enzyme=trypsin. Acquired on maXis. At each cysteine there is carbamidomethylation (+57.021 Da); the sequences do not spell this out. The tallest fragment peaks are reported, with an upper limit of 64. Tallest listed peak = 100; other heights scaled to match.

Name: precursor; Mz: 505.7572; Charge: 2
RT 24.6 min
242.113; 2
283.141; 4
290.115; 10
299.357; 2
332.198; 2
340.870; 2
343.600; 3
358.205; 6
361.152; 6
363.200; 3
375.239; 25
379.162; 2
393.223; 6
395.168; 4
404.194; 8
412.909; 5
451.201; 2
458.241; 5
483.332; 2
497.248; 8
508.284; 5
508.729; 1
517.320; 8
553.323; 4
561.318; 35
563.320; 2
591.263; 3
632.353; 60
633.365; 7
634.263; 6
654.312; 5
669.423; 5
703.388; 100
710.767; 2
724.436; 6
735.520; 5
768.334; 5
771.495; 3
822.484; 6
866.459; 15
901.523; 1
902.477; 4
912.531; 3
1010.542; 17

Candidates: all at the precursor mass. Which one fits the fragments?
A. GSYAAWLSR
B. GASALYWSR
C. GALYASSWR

Candidate A: GSYAAWLSR.

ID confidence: 99%
Peak labels:
375.239 y3
561.318 y4
632.353 y5
703.388 y6
866.459 y7
379.162 b4
358.205 y3-17
290.115 b3-18
361.152 b4-18
497.248 prec-17(2+)
458.241 internal-AWLS